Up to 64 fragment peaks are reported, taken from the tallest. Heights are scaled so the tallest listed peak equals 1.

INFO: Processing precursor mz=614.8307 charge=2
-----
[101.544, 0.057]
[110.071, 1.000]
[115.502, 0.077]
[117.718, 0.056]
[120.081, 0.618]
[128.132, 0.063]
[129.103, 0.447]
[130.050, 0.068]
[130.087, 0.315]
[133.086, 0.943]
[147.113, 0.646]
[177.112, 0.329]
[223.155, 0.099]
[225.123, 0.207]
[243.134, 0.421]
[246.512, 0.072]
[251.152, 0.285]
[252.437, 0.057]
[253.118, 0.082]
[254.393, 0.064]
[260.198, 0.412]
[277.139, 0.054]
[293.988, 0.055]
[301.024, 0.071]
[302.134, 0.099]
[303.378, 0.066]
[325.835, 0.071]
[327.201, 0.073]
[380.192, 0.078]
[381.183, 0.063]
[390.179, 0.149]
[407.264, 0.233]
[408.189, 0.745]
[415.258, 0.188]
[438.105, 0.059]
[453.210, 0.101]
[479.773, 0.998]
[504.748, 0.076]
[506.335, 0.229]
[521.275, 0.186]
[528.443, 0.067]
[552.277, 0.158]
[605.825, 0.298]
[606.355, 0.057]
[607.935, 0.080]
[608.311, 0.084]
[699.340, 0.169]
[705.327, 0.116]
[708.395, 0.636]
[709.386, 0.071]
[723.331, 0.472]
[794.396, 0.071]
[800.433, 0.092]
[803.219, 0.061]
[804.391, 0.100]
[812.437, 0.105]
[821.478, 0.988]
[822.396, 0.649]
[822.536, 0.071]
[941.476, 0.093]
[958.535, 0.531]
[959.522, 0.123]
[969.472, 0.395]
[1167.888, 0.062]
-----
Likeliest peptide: [Acetyl]-DLHLSDVFLK
Confidence in the match: confident
PTMs: acetylation on the N-terminus
Explained intensity: 75%
Source protein: Complement component C6 (C6, P13671)
Species: Homo sapiens
Measured neutral mass: 1227.647 Da
Stretches of unproven order: D1-L2
Annotated peaks: y1 at 147.113, y2 at 260.198, y3 at 407.264, y4 at 506.335, y6 at 708.395, y7 at 821.478, y8 at 958.535, y8 2+ at 479.773, b3 at 408.189, b4 at 521.275, b5 at 608.311, b6 at 723.331, b7 at 822.396, b8 at 969.472, y1-H2O at 129.103, y1-NH3 at 130.087, b2-H2O at 253.118, b3-H2O at 390.179, b6-H2O at 705.327, b7-H2O at 804.391, a1 at 130.050, a2 at 243.134, a3 at 380.192, a8 at 941.476, precursor-H2O 2+ at 605.825, int(LH-CO) at 223.155, int(LH) at 251.152, int(SDV) at 302.134, int(HLSD) at 453.210, imm(H) at 110.071, imm(F) at 120.081

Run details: Sample species: Homo sapiens. Proteins were cut into peptides with trypsin. Frag. method: HCD.